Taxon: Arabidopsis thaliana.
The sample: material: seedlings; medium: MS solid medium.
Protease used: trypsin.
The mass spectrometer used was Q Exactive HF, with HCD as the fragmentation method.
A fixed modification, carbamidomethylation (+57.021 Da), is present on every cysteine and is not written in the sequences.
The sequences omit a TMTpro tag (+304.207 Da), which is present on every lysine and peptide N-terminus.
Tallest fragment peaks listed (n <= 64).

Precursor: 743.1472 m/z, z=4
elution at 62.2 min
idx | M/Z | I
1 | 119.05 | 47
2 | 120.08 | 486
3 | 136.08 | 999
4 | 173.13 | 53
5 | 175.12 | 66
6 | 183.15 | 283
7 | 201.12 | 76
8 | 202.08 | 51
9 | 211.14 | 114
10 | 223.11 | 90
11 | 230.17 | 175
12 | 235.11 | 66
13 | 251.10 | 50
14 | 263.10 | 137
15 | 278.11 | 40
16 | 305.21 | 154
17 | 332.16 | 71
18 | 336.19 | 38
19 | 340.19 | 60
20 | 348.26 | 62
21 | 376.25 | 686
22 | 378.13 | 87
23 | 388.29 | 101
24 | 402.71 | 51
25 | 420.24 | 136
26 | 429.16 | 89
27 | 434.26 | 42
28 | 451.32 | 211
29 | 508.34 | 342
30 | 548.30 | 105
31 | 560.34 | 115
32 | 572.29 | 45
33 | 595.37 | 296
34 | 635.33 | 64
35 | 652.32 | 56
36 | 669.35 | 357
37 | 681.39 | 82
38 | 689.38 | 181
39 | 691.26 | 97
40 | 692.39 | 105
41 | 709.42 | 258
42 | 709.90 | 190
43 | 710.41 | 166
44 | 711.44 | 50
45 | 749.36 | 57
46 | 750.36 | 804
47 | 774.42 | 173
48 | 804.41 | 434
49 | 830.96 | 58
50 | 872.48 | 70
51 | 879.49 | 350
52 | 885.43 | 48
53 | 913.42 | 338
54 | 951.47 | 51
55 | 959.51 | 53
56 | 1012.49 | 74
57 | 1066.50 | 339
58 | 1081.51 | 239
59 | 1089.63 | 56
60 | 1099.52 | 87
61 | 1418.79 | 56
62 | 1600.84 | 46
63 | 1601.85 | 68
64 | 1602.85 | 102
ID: DQSDYVSIPIEGPYKPPHYR
Match confidence: 99%
Close rivals: none in contention
Modifications: only the fixed ones; Monoisotopic mass: 2968.5580 Da; Intensity explained: 48%; Bonds covered: 15 of 19; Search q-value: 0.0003; Neutral mass: 2968.560 Da
Identified fragments:
* 136.08 = Imm-Y
* 173.13 = internal SI-CO
* 175.12 = y_1
* 183.15 = internal IP-CO
* 201.12 = internal SI
* 211.14 = internal IP
* 305.21 = tag ion
* 340.19 = internal PIE
* 420.24 = b_1
* 548.30 = b_2
* 572.29 = y_4
* 635.33 = b_3
* 652.32 = y_5-NH3
* 669.35 = y_5
* 681.39 = y_8²⁺
* 709.90 = y_9²⁺
* 750.36 = b_4
* 774.42 = y_10²⁺
* 830.96 = y_11²⁺
* 879.49 = y_12²⁺
* 885.43 = a_5
* 913.42 = b_5
* 1012.49 = b_6
* 1081.51 = b_7-H2O
* 1099.52 = b_7
* 1418.79 = y_9